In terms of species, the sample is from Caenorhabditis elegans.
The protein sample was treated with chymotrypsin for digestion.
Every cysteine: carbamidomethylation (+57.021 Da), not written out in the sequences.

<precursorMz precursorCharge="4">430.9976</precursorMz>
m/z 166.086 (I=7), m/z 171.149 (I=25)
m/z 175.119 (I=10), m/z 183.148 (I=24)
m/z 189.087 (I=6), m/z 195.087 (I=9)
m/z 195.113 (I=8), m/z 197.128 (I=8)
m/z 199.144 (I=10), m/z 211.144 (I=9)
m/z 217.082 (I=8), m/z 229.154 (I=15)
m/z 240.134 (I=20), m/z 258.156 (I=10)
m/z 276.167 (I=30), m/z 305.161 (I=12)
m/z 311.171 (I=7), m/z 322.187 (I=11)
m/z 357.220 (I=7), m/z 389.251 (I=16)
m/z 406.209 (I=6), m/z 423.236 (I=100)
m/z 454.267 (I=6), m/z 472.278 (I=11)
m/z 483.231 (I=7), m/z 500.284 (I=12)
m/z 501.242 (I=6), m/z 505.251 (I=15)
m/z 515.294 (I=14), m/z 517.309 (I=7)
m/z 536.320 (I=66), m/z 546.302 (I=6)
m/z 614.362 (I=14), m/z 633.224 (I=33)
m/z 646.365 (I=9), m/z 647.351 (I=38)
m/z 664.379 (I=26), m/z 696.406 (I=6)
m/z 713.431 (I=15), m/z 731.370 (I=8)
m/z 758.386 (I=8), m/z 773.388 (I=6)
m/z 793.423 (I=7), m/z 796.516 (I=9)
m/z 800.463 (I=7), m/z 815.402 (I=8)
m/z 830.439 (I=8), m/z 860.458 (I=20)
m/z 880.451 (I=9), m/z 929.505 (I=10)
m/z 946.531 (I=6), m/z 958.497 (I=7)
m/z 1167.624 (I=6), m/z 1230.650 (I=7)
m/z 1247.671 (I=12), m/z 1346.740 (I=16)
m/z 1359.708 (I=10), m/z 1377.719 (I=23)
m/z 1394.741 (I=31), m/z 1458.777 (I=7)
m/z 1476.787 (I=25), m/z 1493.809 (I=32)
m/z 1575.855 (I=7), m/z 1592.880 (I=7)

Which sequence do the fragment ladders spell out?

The precursor ion (m/z 430.9976, charge 4+) has a neutral mass of 1719.961 Da.

Start at 19.018 (water plus a proton) and follow the y series from the C-terminus:
y1 166.086: +147.068 = F
y2 322.187: +156.101 = R
y3 423.236: +101.049 = T
y4 536.320: +113.084 = L/I
y5 664.379: +128.059 = Q
y6 793.423: +129.044 = E
y7 880.451: +87.028 = S
y? 1394.741: +514.290 = a stretch that the mass alone does not identify
y? 1493.809: +99.068 = V
y? 1592.880: +99.071 = V
Going from the last y ion to the whole peptide (MH+): 128.09 = K

Result: KVV[514.290 Da]SEQLTRF, incomplete where a mass is shown. L is written for L/I.

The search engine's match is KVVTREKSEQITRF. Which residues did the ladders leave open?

The gap of 514.290 is TREK, calculated 514.286.
Total: 1719.963 Da calculated, 1719.961 Da from the precursor.

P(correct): 0.99
Explained peaks:
  166.086 y1 +F
  322.187 y2 +R
  423.236 y3 +T
  536.320 y4 +I
  664.379 y5 +Q
  793.423 y6 +E
  880.451 y7 +S
  647.351 y10^2+ +REK
  1394.741 y11 +T
  1493.809 y12 +V
  1592.880 y13 +V
  713.431 b6
  357.220 b6^2+
  305.161 y2-NH3
  406.209 y3-NH3
  646.365 y5-H2O
  1377.719 y11-NH3
  1476.787 y12-NH3
  1575.855 y13-NH3
  211.144 b2-NH3
  696.406 b6-NH3
  171.149 int VV-CO
  189.087 int SE-CO
  199.144 int VV
  217.082 int SE
  258.156 int TR
  515.294 int TREK